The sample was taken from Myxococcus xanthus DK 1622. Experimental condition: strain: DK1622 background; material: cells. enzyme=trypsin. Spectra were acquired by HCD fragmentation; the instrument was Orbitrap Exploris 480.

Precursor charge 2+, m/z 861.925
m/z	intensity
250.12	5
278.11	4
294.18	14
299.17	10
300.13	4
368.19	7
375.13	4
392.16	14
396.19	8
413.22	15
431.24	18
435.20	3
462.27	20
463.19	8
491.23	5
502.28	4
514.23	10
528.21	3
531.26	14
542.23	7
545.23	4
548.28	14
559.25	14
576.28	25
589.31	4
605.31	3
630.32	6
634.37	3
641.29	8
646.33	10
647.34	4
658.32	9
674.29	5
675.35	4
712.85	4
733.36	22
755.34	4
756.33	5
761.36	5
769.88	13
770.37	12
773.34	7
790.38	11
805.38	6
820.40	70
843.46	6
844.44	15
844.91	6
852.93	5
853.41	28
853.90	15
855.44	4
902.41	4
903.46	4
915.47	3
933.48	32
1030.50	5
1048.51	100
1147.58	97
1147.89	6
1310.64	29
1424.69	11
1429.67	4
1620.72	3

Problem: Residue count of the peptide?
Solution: Peptide length = 16 residues.

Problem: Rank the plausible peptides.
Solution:
  LANNYVDISSGSAHFK: 0.99

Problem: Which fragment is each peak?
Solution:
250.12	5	internal NY-CO
278.11	4	internal NY
294.18	14	y(2)
299.17	10	b(3)
300.13	4	internal ANN
368.19	7	?
375.13	4	?
392.16	14	internal NNY
396.19	8	b(4)-NH3
413.22	15	b(4)
431.24	18	y(3)
435.20	3	?
462.27	20	?
463.19	8	internal ANNY
491.23	5	internal NNYV
502.28	4	y(4)
514.23	10	?
528.21	3	?
531.26	14	?
542.23	7	?
545.23	4	?
548.28	14	a(5)
559.25	14	b(5)-NH3
576.28	25	b(5)
589.31	4	y(5)
605.31	3	?
630.32	6	?
634.37	3	?
641.29	8	?
646.33	10	y(6)
647.34	4	?
658.32	9	b(6)-NH3
674.29	5	?
675.35	4	b(6)
712.85	4	y(13)(2+)
733.36	22	y(7)
755.34	4	?
756.33	5	?
761.36	5	y(14)-NH3(2+)
769.88	13	y(14)(2+)
770.37	12	?
773.34	7	b(7)-NH3
790.38	11	b(7)
805.38	6	y(15)(2+)
820.40	70	y(8)
843.46	6	?
844.44	15	?
844.91	6	?
852.93	5	prec-H2O(2+)
853.41	28	prec-NH3(2+)
853.90	15	?
855.44	4	?
902.41	4	?
903.46	4	b(8)
915.47	3	y(9)-H2O
933.48	32	y(9)
1030.50	5	y(10)-H2O
1048.51	100	y(10)
1147.58	97	y(11)
1147.89	6	?
1310.64	29	y(12)
1424.69	11	y(13)
1429.67	4	b(14)
1620.72	3	?

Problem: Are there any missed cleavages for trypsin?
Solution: Zero.